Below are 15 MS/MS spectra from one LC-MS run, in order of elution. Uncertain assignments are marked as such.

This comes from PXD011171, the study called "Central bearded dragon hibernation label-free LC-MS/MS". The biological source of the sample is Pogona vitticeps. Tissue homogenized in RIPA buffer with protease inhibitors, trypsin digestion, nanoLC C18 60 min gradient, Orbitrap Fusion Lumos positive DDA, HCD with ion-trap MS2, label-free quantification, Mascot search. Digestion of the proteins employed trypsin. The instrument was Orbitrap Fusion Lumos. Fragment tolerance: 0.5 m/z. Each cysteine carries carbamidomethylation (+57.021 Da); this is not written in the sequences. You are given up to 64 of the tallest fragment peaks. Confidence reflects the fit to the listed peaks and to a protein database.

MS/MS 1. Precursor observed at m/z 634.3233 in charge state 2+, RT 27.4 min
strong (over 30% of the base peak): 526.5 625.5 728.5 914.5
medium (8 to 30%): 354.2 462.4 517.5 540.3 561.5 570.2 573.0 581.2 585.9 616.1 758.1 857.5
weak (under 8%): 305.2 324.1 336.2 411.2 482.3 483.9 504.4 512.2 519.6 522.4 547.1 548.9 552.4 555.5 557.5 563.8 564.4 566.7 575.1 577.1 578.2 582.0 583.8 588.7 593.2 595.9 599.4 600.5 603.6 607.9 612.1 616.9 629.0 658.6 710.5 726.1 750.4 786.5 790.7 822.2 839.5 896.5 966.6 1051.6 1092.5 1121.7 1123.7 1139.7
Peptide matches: {"TDHGEPIGRGTK": "secure"}
Annotated peaks:
526.5 → y10^2
728.5 → y7
625.5 → p-H2O^2
914.5 → y9
540.3 → b5
354.2 → b3
517.5 → y10-H2O^2
857.5 → y8
561.5 → b11^2
411.2 → b4
583.8 → y11^2
710.5 → y7-H2O
512.2 → a5
896.5 → y9-H2O
750.4 → b7
1051.6 → y10
336.2 → b3-H2O
839.5 → y8-H2O
1121.7 → b11
305.2 → y3

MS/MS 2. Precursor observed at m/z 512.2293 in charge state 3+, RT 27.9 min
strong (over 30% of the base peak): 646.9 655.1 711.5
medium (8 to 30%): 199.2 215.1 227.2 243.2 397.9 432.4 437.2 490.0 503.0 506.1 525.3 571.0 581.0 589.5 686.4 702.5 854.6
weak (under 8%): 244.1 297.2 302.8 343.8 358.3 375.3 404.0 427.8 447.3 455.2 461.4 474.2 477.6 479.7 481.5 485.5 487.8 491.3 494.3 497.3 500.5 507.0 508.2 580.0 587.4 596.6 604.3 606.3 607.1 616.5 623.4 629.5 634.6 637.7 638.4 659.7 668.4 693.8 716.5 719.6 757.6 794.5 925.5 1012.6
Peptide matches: {"LEDQADSGDGERSR": "secure"}
Annotated peaks:
646.9 → y12^2
711.5 → y13^2
589.5 → y11^2
525.3 → y10^2
432.4 → y8^2
702.5 → y13-H2O^2 or y6-NH3
215.1 → a2
490.0 → y9^2
243.2 → b2
604.3 → y5
358.3 → b3

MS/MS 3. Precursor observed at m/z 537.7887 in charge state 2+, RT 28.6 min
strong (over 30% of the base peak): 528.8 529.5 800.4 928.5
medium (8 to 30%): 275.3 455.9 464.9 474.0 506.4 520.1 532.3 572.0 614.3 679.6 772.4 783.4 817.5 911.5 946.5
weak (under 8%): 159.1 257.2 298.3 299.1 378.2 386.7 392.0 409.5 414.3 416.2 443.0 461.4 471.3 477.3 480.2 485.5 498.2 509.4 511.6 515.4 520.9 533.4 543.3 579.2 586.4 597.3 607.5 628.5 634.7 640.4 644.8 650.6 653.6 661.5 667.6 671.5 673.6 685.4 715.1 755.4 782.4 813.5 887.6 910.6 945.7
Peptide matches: {"QEREAWKK": "probable"}
Annotated peaks:
928.5 → b7
800.4 → b6
528.8 → p-H2O^2
455.9 → b7-H2O^2
783.4 → b6-NH3
474.0 → y7^2
772.4 → a6
946.5 → y7
911.5 → b7-NH3
614.3 → b5
464.9 → b7^2 or y7-H2O^2
532.3 → y4
817.5 → y6
275.3 → y2
597.3 → b5-NH3
543.3 → b4
910.6 → b7-H2O
782.4 → b6-H2O
461.4 → y3
533.4 → y4+i
257.2 → y2-H2O
586.4 → a5
414.3 → b3
159.1 → imm W

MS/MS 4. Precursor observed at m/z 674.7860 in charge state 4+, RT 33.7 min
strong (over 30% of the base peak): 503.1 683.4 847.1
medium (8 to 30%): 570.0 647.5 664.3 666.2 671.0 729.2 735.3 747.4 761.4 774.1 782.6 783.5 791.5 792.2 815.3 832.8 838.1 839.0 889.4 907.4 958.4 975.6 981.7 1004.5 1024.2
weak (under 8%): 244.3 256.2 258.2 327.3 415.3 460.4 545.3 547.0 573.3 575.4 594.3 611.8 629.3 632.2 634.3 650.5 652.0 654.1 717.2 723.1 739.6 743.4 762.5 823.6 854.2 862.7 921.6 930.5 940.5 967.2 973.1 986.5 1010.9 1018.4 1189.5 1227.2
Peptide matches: {"KMEDCAPADSRESSQPCATDSEKP": "secure"}
Annotated peaks:
847.1 → b15^2
503.1 → y9^2
1004.5 → y9
838.1 → b15-H2O^2
735.3 → b6
774.1 → b14-H2O^2
815.3 → b7-NH3
747.4 → y7
889.4 → y8-H2O
664.3 → b5
981.7 → y18^2
975.6 → b17^2
907.4 → y8
1018.4 → b9
575.4 → y5
460.4 → y4
1227.2 → b22^2
1010.9 → b18^2
244.3 → y2
717.2 → b6-H2O
986.5 → y9-H2O

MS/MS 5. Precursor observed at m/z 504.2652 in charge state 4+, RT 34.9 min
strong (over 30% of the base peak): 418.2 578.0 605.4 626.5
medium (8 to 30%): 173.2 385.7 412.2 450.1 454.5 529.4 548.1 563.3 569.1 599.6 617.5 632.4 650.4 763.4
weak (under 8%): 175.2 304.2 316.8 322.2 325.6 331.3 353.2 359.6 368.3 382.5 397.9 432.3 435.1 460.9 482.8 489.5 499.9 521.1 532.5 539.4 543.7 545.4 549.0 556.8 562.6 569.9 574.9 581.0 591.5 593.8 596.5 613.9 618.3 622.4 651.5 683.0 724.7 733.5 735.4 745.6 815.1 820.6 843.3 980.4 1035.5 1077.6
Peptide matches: not identified

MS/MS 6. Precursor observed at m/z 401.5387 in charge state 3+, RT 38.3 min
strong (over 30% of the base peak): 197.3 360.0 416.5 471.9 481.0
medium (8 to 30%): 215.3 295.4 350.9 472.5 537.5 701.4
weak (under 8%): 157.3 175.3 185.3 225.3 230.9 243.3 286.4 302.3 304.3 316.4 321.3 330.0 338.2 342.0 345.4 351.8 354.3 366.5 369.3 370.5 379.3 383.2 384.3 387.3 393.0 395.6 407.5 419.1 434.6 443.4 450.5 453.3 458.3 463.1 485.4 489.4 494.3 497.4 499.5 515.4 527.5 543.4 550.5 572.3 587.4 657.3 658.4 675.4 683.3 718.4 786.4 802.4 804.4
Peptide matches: {"ELEIEERER": "secure"}
Annotated peaks:
481.0 → y7^2
471.9 → y7-H2O^2
416.5 → y6^2
360.0 → y5^2
197.3 → y4^3
295.4 → y4^2
701.4 → y5-NH3
350.9 → y5-H2O^2
215.3 → a2
537.5 → y8^2
485.4 → b4
718.4 → y5

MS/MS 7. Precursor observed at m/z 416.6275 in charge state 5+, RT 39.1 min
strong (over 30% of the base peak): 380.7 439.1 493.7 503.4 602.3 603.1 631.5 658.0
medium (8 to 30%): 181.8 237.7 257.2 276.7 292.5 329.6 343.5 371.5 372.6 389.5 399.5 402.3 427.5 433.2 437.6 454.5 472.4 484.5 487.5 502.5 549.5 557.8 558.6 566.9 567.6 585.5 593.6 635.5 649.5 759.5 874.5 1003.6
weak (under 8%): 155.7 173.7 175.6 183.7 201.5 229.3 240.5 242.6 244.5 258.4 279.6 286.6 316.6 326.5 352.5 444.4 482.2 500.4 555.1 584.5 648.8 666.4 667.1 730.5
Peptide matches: none found

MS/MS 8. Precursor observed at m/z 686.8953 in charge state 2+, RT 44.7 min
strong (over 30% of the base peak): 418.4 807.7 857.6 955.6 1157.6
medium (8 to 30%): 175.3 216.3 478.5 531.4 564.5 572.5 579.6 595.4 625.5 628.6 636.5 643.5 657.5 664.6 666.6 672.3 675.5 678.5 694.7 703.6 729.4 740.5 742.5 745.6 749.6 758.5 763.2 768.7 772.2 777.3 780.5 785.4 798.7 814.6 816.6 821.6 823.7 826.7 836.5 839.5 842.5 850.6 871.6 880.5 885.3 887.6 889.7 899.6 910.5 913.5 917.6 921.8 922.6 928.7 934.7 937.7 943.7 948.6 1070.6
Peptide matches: {"SKSDPITLLKDR": "secure"}
Annotated peaks:
955.6 → y8
1157.6 → y10
418.4 → y3
937.7 → y8-H2O or b9-H2O
1070.6 → y9
842.5 → b8
745.6 → y6
579.6 → y10^2
729.4 → b7
643.5 → y11^2
814.6 → a8
216.3 → b2
478.5 → y8^2 or b9^2
175.3 → y1
531.4 → y4

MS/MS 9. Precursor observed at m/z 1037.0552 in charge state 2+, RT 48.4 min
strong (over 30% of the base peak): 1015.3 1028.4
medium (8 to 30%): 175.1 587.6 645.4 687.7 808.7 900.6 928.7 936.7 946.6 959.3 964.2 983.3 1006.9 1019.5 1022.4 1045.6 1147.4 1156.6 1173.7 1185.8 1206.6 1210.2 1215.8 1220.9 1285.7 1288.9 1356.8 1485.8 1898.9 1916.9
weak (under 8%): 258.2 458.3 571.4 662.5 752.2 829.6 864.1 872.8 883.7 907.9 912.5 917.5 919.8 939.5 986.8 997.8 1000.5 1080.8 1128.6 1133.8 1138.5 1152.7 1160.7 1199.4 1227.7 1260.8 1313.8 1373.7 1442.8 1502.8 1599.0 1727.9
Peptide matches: {"TVQELEAEKQAAISPFRR": "secure"}
Annotated peaks:
687.7 → y12^2
1898.9 → b17
808.7 → y14^2
1156.6 → b10
900.6 → b8 or y8-NH3
1173.7 → y10
587.6 → y10^2
1485.8 → y13-NH3
1356.8 → y12-NH3
1285.7 → y11-NH3
175.1 → y1
645.4 → y5-NH3
1045.6 → y9
917.5 → y8
986.8 → y17^2
1599.0 → y14-NH3
829.6 → y7-NH3
1138.5 → b10-H2O
458.3 → b4
571.4 → b5
1502.8 → y13
872.8 → y15^2
662.5 → y5
1128.6 → a10
1373.7 → y12
1227.7 → b11
1000.5 → a9
1727.9 → y15-NH3
864.1 → y15-H2O^2
752.2 → y13^2

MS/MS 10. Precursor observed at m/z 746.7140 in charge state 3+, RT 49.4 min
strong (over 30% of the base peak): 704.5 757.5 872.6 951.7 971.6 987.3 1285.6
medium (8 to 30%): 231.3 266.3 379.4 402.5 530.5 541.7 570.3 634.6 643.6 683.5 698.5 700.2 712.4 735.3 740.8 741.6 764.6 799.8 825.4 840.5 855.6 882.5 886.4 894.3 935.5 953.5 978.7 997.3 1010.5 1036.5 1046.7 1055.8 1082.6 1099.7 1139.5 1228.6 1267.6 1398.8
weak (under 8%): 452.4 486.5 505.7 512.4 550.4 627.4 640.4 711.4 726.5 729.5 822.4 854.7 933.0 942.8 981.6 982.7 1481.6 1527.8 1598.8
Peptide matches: {"KHADGMAELGEQVDNLQRVK": "secure"}
Annotated peaks:
987.3 → y18^2
872.6 → y7
1285.6 → y11
971.6 → y8
951.7 → y17^2
757.5 → y6
1055.8 → y19^2
894.3 → y16^2
1099.7 → y9
840.5 → b8
1139.5 → b11
740.8 → p-H2O^3
953.5 → b9
1267.6 → b12
643.6 → y11^2
1010.5 → b10
1398.8 → y12
530.5 → y4
634.6 → b12^2 or y11-H2O^2
1082.6 → y9-NH3
379.4 → y6^2
700.2 → y12^2
1228.6 → y10
1046.7 → b19^2 or y19-H2O^2
570.3 → b11^2
935.5 → b9-H2O
764.6 → y13^2
266.3 → b2
402.5 → y3
997.3 → b18^2
512.4 → y4-H2O
640.4 → b6
822.4 → b8-H2O
486.5 → y8^2
711.4 → b7
505.7 → b10^2
1527.8 → y13
942.8 → y17-H2O^2
452.4 → b4
854.7 → y7-H2O
550.4 → y9^2
1481.6 → b14
1598.8 → y14

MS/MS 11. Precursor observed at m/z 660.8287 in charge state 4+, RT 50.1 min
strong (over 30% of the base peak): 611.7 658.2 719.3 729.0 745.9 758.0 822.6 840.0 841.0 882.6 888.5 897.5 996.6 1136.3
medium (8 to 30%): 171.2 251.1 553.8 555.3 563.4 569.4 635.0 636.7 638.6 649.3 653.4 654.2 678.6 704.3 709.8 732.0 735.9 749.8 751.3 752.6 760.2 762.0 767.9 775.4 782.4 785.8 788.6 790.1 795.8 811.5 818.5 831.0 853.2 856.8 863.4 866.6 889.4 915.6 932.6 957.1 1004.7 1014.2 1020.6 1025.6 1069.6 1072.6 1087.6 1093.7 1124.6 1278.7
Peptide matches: {"VVGNPFDFKTEQGPQVDESQYKK": "secure"}
Annotated peaks:
758.0 → y19^3
1136.3 → y19^2
996.6 → y8
897.5 → y7
611.7 → y10^2
171.2 → a2
863.4 → b16-H2O^2
1087.6 → y18^2 or b10-H2O
1014.2 → y17^2
782.4 → y6
653.4 → y5
1004.7 → b9
1124.6 → y9
1278.7 → y11
704.3 → y12^2

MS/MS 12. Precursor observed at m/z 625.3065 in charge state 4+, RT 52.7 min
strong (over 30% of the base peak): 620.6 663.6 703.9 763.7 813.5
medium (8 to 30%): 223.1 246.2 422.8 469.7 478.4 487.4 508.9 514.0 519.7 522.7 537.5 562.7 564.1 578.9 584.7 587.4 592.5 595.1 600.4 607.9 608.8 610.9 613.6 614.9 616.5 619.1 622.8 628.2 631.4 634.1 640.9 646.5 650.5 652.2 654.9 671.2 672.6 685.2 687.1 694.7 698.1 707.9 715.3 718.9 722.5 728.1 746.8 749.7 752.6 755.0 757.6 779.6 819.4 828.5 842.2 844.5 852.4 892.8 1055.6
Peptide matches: {"SYKHQAEEAEAQANQYLAKYR": "secure"}
Annotated peaks:
663.6 → y11^2
763.7 → y13^2
813.5 → y6
564.1 → y9^2
650.5 → y5
622.8 → b11^2
728.1 → y12^2
537.5 → y4
687.1 → b12^2
628.2 → y10^2
223.1 → a2
587.4 → b10^2
487.4 → b8^2
715.3 → b6
779.6 → b14^2
844.5 → b7
722.5 → b13^2
422.8 → b7^2
892.8 → y15^2
1055.6 → y8

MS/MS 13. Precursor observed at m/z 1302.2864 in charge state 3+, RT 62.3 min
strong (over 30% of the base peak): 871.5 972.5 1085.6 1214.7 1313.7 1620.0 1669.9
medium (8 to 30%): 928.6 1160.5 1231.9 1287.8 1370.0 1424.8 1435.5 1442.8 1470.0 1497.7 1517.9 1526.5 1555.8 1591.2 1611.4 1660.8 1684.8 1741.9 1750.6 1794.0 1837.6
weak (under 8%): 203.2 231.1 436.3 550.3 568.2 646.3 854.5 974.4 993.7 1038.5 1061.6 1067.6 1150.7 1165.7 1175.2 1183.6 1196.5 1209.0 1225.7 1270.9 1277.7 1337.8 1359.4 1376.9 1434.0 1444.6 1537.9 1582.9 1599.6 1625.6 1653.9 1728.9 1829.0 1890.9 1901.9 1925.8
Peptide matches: {"MVSSYVGENAEFERQYLCGELEVELTPQGTLAER": "secure"}
Annotated peaks:
1620.0 → y28^2
871.5 → y8
1214.7 → y11
972.5 → y9
1313.7 → y12
1085.6 → y10
1442.8 → y13
1526.5 → y26^2
1555.8 → y14
1370.0 → y23^2
1231.9 → y21^2
1750.6 → y30^2
1470.0 → y25^2
1741.9 → y16
1591.2 → y27^2
1424.8 → y13-H2O
1517.9 → b26^2 or y26-H2O^2
1684.8 → y15
1287.8 → b22-H2O^2 or y22-NH3^2
1829.0 → y32-H2O^2
1901.9 → y17
1225.7 → y32^3
1890.9 → b16
1599.6 → b14
854.5 → y8-NH3
203.2 → a2
1038.5 → b10
550.3 → b5-H2O
568.2 → b5
1067.6 → y10-H2O
1537.9 → y14-H2O
231.1 → b2
436.3 → y8^2
646.3 → y6
993.7 → b17-H2O^2

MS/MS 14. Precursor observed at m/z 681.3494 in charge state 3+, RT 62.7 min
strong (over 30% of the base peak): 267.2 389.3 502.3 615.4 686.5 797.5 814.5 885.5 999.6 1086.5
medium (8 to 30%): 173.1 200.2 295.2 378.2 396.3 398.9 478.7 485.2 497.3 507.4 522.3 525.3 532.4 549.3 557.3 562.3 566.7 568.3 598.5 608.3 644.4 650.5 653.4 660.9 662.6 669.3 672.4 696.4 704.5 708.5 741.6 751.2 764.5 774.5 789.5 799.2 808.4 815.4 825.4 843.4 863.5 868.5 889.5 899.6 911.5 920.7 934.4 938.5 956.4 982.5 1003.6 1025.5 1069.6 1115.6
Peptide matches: {"FFTEFGNLSNAQAILGNAK": "secure"}
Annotated peaks:
686.5 → y7
615.4 → y6
502.3 → y5
814.5 → y8
389.3 → y4
885.5 → y9
999.6 → y10
1086.5 → y11
797.5 → y8-NH3
267.2 → a2
956.4 → b8
295.2 → b2
843.4 → b7
938.5 → b8-H2O
1025.5 → b9-H2O
525.3 → b4
672.4 → b5
982.5 → y10-NH3
1069.6 → y11-NH3
815.4 → y8+i
868.5 → y9-NH3
396.3 → b3
378.2 → b3-H2O
200.2 → y2-H2O
522.3 → b9^2

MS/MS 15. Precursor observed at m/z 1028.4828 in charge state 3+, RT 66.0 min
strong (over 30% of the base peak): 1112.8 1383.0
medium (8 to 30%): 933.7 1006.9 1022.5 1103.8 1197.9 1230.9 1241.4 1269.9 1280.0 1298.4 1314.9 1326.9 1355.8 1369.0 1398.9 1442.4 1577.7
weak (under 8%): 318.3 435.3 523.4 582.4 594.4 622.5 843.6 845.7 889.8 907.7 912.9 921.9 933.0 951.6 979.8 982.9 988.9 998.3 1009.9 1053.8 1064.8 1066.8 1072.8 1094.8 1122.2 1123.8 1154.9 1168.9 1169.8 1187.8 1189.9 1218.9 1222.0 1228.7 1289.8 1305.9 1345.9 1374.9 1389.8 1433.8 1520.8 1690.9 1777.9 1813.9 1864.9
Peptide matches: {"VTSSGGGGSGLPDFSSLGSSAREFFNFGSGSK": "secure"}
Annotated peaks:
1112.8 → y21^2
1197.9 → y23^2
1269.9 → y25^2
1006.9 → y19^2
1326.9 → y27^2
1241.4 → y24^2
1298.4 → y26^2
1442.4 → y30^2
1103.8 → y21-H2O^2
1022.5 → p-H2O^3
1577.7 → y15
1398.9 → y29^2
622.5 → y18^3
843.6 → y8
1864.9 → y18
435.3 → y5
1690.9 → y16
1777.9 → y17
582.4 → y6
1520.8 → y14
1389.8 → y29-H2O^2